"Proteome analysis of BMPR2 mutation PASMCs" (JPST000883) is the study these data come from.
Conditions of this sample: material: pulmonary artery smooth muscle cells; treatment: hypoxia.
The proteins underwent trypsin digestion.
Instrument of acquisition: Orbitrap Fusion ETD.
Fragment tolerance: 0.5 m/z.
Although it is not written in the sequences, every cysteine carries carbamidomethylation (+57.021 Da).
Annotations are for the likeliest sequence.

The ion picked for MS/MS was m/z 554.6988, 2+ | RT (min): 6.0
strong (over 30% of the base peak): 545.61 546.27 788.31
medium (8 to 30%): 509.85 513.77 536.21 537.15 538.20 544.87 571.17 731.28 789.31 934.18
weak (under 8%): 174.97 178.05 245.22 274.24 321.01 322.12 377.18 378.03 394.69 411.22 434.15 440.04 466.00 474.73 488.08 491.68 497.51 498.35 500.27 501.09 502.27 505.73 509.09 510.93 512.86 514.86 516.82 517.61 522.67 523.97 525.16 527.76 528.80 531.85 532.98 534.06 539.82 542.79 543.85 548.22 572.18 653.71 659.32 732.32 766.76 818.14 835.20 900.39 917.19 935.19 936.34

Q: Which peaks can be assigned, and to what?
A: 274.24 y(2) +VR | 411.22 y(3) +H | 571.17 y(4) +C | 731.28 y(5) +C | 788.31 y(6) +G | 321.01 b(2) +CC | 835.20 b(6) | 934.18 b(7) +V | 545.61 prec-H2O(2+) | 572.18 y(4) iso1 | 732.32 y(5) iso1 | 789.31 y(6) iso1 | 935.19 b(7) iso1

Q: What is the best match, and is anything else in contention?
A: CCGCCHVR
Assignment confidence: 0.99

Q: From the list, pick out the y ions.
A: y2, y3, y4, y5 and y6.

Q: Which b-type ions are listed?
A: b2, b6 and b7.

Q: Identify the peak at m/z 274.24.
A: m/z 274.24 is due to y(2), that is, the last 2 residues (VR), charge 1+.

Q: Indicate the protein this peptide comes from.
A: Lysosomal-associated transmembrane protein 4A (Laptm4a, Q8BG66), residues 19 to 26.